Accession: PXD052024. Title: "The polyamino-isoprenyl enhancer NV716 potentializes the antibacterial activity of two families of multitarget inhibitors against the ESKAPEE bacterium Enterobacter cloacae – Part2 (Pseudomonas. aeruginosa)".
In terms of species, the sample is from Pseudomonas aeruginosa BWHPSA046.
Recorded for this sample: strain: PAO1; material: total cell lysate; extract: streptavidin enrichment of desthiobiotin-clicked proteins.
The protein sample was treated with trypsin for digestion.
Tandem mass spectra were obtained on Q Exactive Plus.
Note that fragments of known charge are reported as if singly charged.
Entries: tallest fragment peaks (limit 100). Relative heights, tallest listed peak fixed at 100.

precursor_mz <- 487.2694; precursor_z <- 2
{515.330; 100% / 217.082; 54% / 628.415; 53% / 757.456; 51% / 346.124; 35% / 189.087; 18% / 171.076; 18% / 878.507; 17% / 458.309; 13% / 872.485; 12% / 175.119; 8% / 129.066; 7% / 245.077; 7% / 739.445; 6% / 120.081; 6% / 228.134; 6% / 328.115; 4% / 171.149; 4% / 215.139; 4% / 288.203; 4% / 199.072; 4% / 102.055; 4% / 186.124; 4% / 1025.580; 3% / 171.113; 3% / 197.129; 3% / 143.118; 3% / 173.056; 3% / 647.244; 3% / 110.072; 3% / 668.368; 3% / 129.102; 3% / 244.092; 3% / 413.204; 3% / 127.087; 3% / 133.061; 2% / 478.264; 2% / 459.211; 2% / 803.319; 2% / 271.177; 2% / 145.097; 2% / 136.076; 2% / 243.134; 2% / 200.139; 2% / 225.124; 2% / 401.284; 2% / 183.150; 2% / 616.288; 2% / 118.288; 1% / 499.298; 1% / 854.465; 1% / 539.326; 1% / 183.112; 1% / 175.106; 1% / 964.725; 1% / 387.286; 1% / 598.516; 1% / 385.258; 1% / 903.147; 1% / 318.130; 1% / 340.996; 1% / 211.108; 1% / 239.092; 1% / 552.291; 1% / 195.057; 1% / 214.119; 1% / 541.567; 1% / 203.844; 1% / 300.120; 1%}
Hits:
#1 TDELGGLLR, 99%
Modifications: none; Molecular formula: C41H72N12O15; Theoretical neutral mass: 972.5240 Da; Error: +0.2 ppm; Share of listed intensity explained: 76%; Order not fixed by the main ion series: none
Interpreted peaks: 102.055 -> imm(E); 143.118 -> int(LG-CO); 171.113 -> int(LG); 175.119 -> y1; 189.087 -> a2; 199.072 -> b2-H2O; 215.139 -> int(EL-CO); 217.082 -> b2; 225.124 -> int(EL-H2O); 228.134 -> int(LGG); 243.134 -> int(EL); 245.077 -> int(DE); 271.177 -> y2-NH3; 288.203 -> y2; 318.130 -> a3; 328.115 -> b3-H2O; 346.124 -> b3; 401.284 -> y3; 458.309 -> y4; 459.211 -> b4; 478.264 -> prec-H2O 2+; 515.330 -> y5; 628.415 -> y6; 739.445 -> y7-H2O; 757.456 -> y7; 872.485 -> y8